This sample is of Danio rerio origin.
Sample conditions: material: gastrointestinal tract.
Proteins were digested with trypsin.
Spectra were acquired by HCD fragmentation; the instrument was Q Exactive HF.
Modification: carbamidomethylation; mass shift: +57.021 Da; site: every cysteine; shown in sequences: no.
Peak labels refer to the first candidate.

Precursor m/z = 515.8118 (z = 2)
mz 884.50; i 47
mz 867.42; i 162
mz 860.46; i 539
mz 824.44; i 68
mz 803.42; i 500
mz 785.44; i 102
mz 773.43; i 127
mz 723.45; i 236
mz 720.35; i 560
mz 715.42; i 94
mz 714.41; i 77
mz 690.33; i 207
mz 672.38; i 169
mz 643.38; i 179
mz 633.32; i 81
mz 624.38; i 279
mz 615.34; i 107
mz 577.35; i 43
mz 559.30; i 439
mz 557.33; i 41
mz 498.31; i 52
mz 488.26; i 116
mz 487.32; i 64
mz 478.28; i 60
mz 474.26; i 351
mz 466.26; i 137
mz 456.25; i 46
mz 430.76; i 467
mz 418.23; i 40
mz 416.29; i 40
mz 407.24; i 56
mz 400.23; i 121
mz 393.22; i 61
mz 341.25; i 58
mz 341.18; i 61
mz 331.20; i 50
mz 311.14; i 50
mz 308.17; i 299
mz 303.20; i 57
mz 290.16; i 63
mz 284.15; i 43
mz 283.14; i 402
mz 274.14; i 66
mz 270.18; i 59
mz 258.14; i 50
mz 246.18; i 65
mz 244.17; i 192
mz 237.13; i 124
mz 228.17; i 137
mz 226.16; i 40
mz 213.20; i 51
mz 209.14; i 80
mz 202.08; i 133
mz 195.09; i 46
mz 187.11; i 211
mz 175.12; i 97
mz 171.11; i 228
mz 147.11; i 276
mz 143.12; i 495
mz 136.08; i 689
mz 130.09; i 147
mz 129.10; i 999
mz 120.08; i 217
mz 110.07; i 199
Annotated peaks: y1 +K (147.11), y2 +V (246.18), y3 +G (303.20), y4 +L (416.29), y5 +A (487.32), y5^2+ (244.17), y6 +H (624.38), y7 +V (723.45), y8^2+ +H (430.76), b2 +AV (171.11), b3 +H (308.17), b4 +V (407.24), b6 +HA (615.34), b8 +LG (785.44), b8^2+ (393.22), y1-18 (129.10), y1-17 (130.09), b3-18 (290.16), a2 (143.12), int. LGV (270.18), imm. H (110.07)
Proposed peptide: AVHVHALGVK
Estimated confidence: very high, 99%
Competing matches: n/a
Monoisotopic mass: 1029.6083 Da | Precursor error: +0.7 ppm | Protein: Zonadhesin, like isoform X1 (zanl, A0AC58FX22) | Taxon: Danio rerio | Neutral mass: 1029.609 Da
Probably co-isolated: VKITDPTEK [z=2] - b2 (228.17), b3 (341.25), y4 (474.26), b5 (557.33), y6 (690.33), y7 (803.42)